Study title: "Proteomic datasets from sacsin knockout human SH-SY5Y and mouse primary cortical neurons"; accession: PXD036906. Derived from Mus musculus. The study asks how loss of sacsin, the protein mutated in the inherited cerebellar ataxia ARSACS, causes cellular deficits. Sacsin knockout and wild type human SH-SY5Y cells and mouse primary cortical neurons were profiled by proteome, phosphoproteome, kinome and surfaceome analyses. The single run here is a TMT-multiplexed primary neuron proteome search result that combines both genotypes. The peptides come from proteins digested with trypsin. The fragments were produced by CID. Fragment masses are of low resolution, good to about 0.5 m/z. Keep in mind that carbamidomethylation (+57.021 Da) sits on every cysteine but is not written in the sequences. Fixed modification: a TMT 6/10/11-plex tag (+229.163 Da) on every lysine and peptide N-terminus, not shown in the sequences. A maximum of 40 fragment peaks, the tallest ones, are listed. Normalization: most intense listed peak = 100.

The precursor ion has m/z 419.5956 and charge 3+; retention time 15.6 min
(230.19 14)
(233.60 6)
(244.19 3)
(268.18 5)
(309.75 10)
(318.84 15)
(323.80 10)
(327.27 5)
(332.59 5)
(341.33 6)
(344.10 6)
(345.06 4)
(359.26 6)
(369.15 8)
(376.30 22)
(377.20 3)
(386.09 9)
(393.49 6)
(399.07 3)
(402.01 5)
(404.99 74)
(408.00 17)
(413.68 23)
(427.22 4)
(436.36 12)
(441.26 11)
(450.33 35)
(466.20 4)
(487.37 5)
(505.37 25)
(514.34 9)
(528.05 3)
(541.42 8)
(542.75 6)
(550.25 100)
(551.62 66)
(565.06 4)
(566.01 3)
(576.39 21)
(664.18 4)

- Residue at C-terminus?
  K = lysine.

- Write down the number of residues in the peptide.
  It contains 7 residues.

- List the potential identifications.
  RPPTAEK
Conf.: confident
Other candidates: none close

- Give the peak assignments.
  b4++ 341.33
y1-NH3+ 359.26
y1+ 376.30
y1+ M+1 377.20
b1+ 386.09
prec-H2O+++ 413.68
y6++ 436.36
b6++ 441.26
y2-H2O+ 487.37
y2+ 505.37
y3+ 576.39

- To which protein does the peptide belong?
  Echinoderm microtubule-associated protein-like 4 (Eml4, Q3UMY5), residues 174 to 180.

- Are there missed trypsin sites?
  None.

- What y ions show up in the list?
  y1, y2, y3 and y6.

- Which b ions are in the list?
  b1, b4 and b6.